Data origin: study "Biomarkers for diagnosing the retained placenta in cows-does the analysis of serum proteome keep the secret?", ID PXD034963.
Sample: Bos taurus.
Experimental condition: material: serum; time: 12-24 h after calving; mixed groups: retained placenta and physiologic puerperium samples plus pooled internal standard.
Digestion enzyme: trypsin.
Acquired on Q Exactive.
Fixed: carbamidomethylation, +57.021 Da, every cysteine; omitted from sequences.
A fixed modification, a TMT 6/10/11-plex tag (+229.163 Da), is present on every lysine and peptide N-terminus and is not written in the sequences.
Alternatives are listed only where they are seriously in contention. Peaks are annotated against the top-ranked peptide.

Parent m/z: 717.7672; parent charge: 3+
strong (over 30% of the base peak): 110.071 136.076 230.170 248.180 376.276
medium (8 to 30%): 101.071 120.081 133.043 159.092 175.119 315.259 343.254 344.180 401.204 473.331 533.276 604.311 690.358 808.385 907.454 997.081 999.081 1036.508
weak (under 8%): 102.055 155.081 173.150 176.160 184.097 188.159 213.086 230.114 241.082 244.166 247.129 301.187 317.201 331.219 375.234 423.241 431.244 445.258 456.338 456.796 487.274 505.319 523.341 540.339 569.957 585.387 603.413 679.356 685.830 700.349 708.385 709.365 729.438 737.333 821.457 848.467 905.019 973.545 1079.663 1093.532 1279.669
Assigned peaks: immonium E 102.055, immonium F 120.081, immonium C(cam) 133.043, tag ion 230.170, a1 315.259, b1 343.254, y1 376.276, b2 456.338, y5(2+) 540.339, b3 585.387, b5 729.438, y11(2+) 848.467, y12(2+) 905.019, b7 973.545, y5 1079.663
Candidates:
#1 ILESGPFVSCVKK [almost certain, 99%]
Modified residues: only the fixed ones
Elemental formula: C90[13C]12H170N19[15N]3O25S
Bonds covered: 7 of 12
From protein: Serotransferrin (TF, Q29443)
Measured neutral mass: 2150.280 Da
Residues whose order the peaks leave open: S4-G5, P6-F7, S9-K12